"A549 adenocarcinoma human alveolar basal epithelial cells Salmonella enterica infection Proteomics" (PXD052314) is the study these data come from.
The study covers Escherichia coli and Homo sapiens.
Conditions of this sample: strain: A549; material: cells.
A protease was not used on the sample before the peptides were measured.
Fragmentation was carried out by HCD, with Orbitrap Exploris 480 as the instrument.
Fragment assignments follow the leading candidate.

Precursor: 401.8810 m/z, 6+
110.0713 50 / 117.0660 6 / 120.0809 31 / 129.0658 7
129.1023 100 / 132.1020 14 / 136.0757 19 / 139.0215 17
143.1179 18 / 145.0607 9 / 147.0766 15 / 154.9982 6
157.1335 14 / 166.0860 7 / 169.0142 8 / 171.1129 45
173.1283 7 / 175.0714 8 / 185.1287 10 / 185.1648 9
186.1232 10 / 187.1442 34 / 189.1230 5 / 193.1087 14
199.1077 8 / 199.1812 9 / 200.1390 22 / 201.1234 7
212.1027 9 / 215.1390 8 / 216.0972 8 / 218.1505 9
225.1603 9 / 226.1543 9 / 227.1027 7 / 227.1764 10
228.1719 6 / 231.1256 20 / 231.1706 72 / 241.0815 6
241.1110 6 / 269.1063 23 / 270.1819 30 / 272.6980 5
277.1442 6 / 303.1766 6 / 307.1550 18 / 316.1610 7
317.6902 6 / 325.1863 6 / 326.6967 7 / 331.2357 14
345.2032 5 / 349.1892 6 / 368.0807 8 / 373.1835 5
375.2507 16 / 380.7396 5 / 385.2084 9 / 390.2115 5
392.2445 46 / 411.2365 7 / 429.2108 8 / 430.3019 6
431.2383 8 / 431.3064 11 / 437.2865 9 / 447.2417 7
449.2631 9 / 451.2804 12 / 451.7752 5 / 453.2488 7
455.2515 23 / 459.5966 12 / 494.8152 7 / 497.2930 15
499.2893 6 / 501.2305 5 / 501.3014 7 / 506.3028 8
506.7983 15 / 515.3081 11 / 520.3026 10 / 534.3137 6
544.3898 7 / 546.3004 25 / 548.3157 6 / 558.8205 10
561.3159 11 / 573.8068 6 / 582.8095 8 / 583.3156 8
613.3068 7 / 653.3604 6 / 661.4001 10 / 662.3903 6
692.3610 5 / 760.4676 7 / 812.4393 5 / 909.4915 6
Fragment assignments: 110.0713 imm(H) | 200.1390 y2-H2O | 201.1234 y2-NH3 | 218.1505 y2 | 241.1110 a2 | 269.1063 b2 | 307.1550 b5-H2O 2+ | 316.1610 b5 2+ | 349.1892 y3 | 429.2108 b7 2+ | 431.2383 y4-NH3 | 455.2515 y8 2+ | 613.3068 b5-H2O | 812.4393 y7 | 909.4915 y8
Suggested sequence: HMPKHPELADKNVPNLHVMKA, 90%
Calculated monoisotopic mass: 2405.2460 Da
Intensity explained: 16%
Order taken from the database: H1-M2, P3-H5, P6-E7, L8-V13, N15-V18, K20-A21